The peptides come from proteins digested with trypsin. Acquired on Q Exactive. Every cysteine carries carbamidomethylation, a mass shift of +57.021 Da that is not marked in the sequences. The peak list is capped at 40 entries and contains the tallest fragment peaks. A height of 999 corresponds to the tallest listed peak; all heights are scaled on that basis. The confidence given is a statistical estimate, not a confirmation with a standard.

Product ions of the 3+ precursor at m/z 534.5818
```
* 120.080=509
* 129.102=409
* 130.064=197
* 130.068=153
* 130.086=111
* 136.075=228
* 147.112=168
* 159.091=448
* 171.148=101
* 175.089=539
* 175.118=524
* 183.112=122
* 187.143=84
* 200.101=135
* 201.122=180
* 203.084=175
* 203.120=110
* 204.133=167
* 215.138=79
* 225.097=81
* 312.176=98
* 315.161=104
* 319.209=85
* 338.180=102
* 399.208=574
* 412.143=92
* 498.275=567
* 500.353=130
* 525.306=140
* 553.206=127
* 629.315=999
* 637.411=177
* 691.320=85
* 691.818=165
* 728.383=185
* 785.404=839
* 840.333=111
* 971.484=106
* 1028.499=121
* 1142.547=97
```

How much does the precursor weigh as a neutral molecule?
That works out to 1600.724 Da: (m/z − 1.00728) × 3.

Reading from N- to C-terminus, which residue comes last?
Arginine, written R.

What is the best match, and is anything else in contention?
MAQENGWGVMVSHR
Assignment confidence: 0.99

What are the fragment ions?
175.118 (y1), 312.176 (y2), 399.208 (y3), 498.275 (y4), 629.315 (y5), 315.161 (y5(2+)), 728.383 (y6), 785.404 (y7), 971.484 (y8), 1028.499 (y9), 1142.547 (y10), 203.084 (b2), 691.320 (y12-18(2+)), 691.818 (y12-17(2+)), 175.089 (a2), 200.101 (internal AQ), 225.097 (internal SH), 159.091 (W immonium)